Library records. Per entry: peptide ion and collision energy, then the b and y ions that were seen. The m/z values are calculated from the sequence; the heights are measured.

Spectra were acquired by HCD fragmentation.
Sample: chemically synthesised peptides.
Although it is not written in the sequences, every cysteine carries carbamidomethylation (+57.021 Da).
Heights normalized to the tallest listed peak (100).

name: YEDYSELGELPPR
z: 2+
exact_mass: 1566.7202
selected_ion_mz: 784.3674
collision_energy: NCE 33
mzs: [175.119, 272.172, 293.113, 369.224, 408.140, 482.309, 668.373, 781.457, 910.499, 997.531, 1160.595, 1275.622, 1404.664]
intensities: [100, 18, 46, 95, 63, 46, 70, 59, 35, 83, 40, 93, 11]
assignment: ["y(1)", "y(2)", "b(2)", "y(3)", "b(3)", "y(4)", "y(6)", "y(7)", "y(8)", "y(9)", "y(10)", "y(11)", "y(12)"]

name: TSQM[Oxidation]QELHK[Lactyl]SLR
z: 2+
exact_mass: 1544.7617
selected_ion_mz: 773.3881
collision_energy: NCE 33
mzs: [175.119, 189.087, 288.203, 317.146, 375.235, 464.181, 541.801, 575.351, 592.240, 615.319, 679.348, 712.410, 721.282, 722.864, 825.494, 834.366, 954.537, 971.425, 1082.595, 1171.541, 1229.631, 1357.689]
intensities: [43, 9, 12, 14, 53, 12, 2, 64, 3, 18, 6, 100, 4, 15, 74, 4, 62, 8, 67, 5, 21, 2]
assignment: ["y(1)", "b(2)", "y(2)", "b(3)", "y(3)", "b(4)", "y(8)^2", "y(4)", "b(5)", "y(9)^2", "y(10)^2", "y(5)", "b(6)", "y(11)^2", "y(6)", "b(7)", "y(7)", "b(8)", "y(8)", "b(9)", "y(9)", "y(10)"]

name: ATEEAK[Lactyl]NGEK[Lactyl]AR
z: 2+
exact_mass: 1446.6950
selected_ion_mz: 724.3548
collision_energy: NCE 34
mzs: [173.092, 175.119, 246.156, 431.177, 437.201, 446.272, 632.336, 746.379, 873.395, 946.495, 1017.532, 1146.575, 1273.591, 1275.618]
intensities: [21, 100, 12, 8, 8, 16, 71, 73, 15, 50, 48, 24, 16, 18]
assignment: ["b(2)", "y(1)", "y(2)", "b(4)", "b(8)^2", "y(3)", "y(5)", "y(6)", "b(8)", "y(7)", "y(8)", "y(9)", "b(11)", "y(10)"]

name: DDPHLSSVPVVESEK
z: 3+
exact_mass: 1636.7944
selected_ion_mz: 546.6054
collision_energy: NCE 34
mzs: [147.113, 231.061, 276.155, 328.114, 363.187, 394.213, 465.173, 492.230, 578.257, 591.298, 665.289, 690.367, 752.321, 787.420, 851.389, 1047.510]
intensities: [42, 4, 7, 4, 29, 82, 24, 30, 25, 97, 12, 48, 21, 100, 13, 5]
assignment: ["y(1)", "b(2)", "y(2)", "b(3)", "y(3)", "y(7)^2", "b(4)", "y(4)", "b(5)", "y(5)", "b(6)", "y(6)", "b(7)", "y(7)", "b(8)", "b(10)"]

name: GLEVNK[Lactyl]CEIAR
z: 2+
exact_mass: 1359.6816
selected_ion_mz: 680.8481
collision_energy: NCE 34
mzs: [171.113, 175.119, 246.156, 300.155, 359.240, 399.224, 488.283, 595.795, 713.383, 1002.456, 1190.583, 1303.667]
intensities: [100, 46, 37, 67, 24, 4, 26, 5, 3, 22, 6, 6]
assignment: ["b(2)", "y(1)", "y(2)", "b(3)", "y(3)", "b(4)", "y(4)", "y(9)^2", "b(6)", "b(8)", "y(9)", "y(10)"]

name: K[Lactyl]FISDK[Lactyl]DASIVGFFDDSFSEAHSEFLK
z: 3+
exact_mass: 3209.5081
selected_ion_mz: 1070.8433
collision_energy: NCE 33
mzs: [147.113, 260.197, 332.171, 348.192, 407.265, 416.222, 432.229, 461.276, 480.743, 489.743, 524.259, 525.261, 536.308, 548.308, 568.777, 597.793, 623.340, 641.309, 663.335, 674.853, 698.823, 756.336, 760.399, 829.870, 831.436, 863.451, 903.404, 931.915, 960.479, 978.478, 981.449, 1047.510, 1049.515, 1081.507, 1082.510, 1117.026, 1136.547, 1174.540, 1190.547, 1194.579, 1249.631, 1274.598, 1281.611, 1348.699, 1375.627, 1396.638, 1405.721, 1511.665, 1658.733, 1805.802, 1862.823, 1961.892]
intensities: [15, 11, 1, 100, 12, 2, 4, 60, 3, 13, 4, 7, 9, 7, 6, 2, 30, 5, 12, 1, 4, 5, 34, 9, 32, 7, 4, 12, 18, 14, 11, 43, 13, 3, 3, 2, 15, 1, 1, 19, 5, 2, 28, 1, 2, 23, 2, 30, 29, 9, 32, 13]
assignment: ["y(1)", "y(2)", "b(5)^2", "b(2)", "y(3)", "y(7)^2", "b(6)^2", "b(3)", "y(8)^2", "b(7)^2", "y(9)^2", "b(8)^2", "y(4)", "b(4)", "b(9)^2", "y(10)^2", "y(5)", "y(11)^2", "b(5)", "b(11)^2", "y(12)^2", "y(13)^2", "y(6)", "y(14)^2", "y(7)", "b(6)", "y(15)^2", "y(16)^2", "y(8)", "b(7)", "y(17)^2", "y(9)", "b(8)", "y(19)^2", "b(18)^2", "y(20)^2", "b(9)", "y(21)^2", "b(20)^2", "y(10)", "b(10)", "y(22)^2", "y(11)", "b(11)", "y(24)^2", "y(12)", "b(12)", "y(13)", "y(14)", "y(15)", "y(16)", "y(17)"]

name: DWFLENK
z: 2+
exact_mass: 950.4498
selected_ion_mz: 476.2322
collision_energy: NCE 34
mzs: [147.113, 261.156, 302.114, 390.198, 449.182, 503.282, 650.351]
intensities: [55, 100, 48, 40, 7, 40, 76]
assignment: ["y(1)", "y(2)", "b(2)", "y(3)", "b(3)", "y(4)", "y(5)"]